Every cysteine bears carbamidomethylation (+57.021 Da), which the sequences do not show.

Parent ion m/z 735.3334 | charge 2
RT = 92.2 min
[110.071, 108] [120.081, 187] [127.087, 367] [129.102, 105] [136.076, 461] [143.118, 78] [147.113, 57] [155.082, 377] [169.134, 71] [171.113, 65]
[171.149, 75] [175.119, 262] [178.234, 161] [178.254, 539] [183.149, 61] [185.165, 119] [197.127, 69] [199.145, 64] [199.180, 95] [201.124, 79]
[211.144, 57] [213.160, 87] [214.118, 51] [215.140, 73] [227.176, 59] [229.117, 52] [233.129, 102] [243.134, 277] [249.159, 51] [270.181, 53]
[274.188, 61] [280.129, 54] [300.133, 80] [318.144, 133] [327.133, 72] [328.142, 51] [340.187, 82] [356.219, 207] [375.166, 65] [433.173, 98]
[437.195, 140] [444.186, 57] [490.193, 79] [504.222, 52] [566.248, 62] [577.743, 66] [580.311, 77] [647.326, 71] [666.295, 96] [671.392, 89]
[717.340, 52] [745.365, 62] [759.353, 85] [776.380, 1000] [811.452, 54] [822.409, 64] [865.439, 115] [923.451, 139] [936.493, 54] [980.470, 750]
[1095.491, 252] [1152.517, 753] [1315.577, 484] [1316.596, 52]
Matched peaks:
mz,ion
120.081,imm(F)
127.087,a2
136.076,imm(Y)
155.082,b2
175.119,y1
183.149,int(PL-CO)
211.144,int(PL)
215.140,int(LE-CO)
243.134,int(LE)
300.133,b3-H2O
318.144,b3
340.187,int(PLE)
375.166,b4
433.173,int(PYGN(deam))
437.195,y3
490.193,b5
566.248,y4
759.353,y6-NH3
776.380,y6
923.451,y7
980.470,y8
1095.491,y9
1152.517,y10
1315.577,y11
What it could be:
1. GPYGN(deam)GFPLEMMR, 0.99
Formula: C65H96N16O19S2
Theoretical neutral mass: 1468.6479 Da
Error: +3.0 ppm
Matched intensity: 64%
Cleavages seen: 9 of 12
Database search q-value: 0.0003
Neutral mass: 1468.652 Da
Stretches of unproven order: G1-P2, P8-L9

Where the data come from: The biological material was derived from Moorella thermoacetica ATCC 39073. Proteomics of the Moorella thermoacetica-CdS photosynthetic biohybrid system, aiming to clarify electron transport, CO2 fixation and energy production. Experimental condition: strain: ATCC 39073. The digest was prepared with trypsin. Spectra were recorded on Orbitrap Fusion Lumos using HCD fragmentation.